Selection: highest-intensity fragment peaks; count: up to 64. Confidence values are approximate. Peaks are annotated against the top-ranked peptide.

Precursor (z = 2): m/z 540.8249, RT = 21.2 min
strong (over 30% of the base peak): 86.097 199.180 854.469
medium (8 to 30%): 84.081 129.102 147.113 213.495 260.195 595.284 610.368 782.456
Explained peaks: {"y1 +K": 147.11, "y2 +L": 260.20, "y7": 854.47, "y1-H2O": 129.10, "y5-H2O": 610.37, "a2": 199.18, "int. PERPD": 595.28, "immonium K-NH3": 84.08, "immonium L/I": 86.10}
What it could be: {"ILPERPDLK": 0.90}
Modifications: none; Chemical formula: C49H85N13O14; Precursor mass error: +1.3 ppm; Matched intensity: 94%; Order not shown by the fragments: P3-D7

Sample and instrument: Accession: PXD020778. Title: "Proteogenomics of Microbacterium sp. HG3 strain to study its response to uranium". Source organism: Microbacterium sp. Recorded for this sample: strain: HG3. The protein sample was treated with trypsin for digestion. The data come from Q Exactive HF.